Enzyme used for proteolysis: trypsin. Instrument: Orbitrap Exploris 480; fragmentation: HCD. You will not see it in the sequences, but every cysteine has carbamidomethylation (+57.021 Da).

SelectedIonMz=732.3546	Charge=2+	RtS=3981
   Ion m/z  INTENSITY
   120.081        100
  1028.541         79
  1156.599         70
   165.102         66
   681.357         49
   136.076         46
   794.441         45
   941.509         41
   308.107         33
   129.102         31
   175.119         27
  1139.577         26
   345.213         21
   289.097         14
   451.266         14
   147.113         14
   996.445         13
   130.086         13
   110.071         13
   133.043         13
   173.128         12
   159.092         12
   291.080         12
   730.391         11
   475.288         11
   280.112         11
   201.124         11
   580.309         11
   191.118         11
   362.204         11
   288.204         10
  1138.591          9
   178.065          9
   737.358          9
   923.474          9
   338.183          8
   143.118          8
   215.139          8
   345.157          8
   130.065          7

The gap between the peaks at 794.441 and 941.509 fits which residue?
The difference is 147.068, which corresponds to phenylalanine (F), residue mass 147.068.

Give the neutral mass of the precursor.
Result 1462.695 Da; calc: (m/z − 1.00728) × 2.

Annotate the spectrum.
- 120.081: Imm-F
- 1028.541: y8
- 1156.599: y9
- 681.357: y5
- 136.076: Imm-Y
- 794.441: y6
- 941.509: y7
- 308.107: b2
- 175.119: y1
- 1139.577: y9-NH3
- 289.097: internal CQ
- 451.266: y3
- 133.043: Imm-C(cam)
- 280.112: a2
- 580.309: y4
- 1138.591: y9-H2O
- 338.183: y2
- 215.139: internal IT

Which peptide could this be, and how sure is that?
FCQSFITELYR [99%]

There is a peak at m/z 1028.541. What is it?
The ion observed at m/z 1028.541 is y8. It represents the last 8 residues (SFITELYR), charge 1+.

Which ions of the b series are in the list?
b2.